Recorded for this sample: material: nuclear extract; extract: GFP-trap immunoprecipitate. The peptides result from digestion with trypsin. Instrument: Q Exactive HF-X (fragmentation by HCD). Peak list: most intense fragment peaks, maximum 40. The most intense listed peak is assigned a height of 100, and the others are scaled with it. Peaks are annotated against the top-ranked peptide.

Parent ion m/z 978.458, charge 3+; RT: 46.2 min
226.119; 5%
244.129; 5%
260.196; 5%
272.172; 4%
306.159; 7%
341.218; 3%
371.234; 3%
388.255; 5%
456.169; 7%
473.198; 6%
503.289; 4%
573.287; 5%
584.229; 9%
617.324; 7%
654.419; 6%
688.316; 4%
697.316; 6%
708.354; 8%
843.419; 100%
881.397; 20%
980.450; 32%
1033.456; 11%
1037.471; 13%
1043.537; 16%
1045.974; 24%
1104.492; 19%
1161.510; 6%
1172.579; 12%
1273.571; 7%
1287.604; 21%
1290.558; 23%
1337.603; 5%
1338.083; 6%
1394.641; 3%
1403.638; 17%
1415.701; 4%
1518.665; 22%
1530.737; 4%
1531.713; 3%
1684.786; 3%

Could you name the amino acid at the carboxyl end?
K = lysine.

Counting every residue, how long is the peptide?
27 residues.

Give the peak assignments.
DK internal (244.129) | y2 (260.196) | y3 (388.255) | PEND internal (456.169) | PENDQ internal (584.229) | y5 (617.324) | PENDQI internal (697.316) | y12++ (708.354) | y7 (843.419) | b17++ (881.397) | b10 (1033.456) | b20-NH3++ (1037.471) | y9 (1043.537) | b20++ (1045.974) | b11 (1104.492) | b12 (1161.510) | y10 (1172.579) | b24++ (1273.571) | y11 (1287.604) | b13 (1290.558) | b14 (1403.638) | y12 (1415.701) | b15 (1518.665) | y13 (1530.737)

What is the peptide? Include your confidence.
  GSSNTSDRDLAGELDKDETVPENDQIK - 99%

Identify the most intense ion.
The peak at m/z 843.419 is assigned to y7, which represents the last 7 residues (PENDQIK), charge 1+.

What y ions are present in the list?
y2, y3, y5, y7, y9, y10, y11, y12 and y13.

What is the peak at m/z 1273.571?
The peak at m/z 1273.571 is the ion b24++, which here means the first 24 residues (GSSNTSDRDLAGELDKDETVPEND), charge 2+.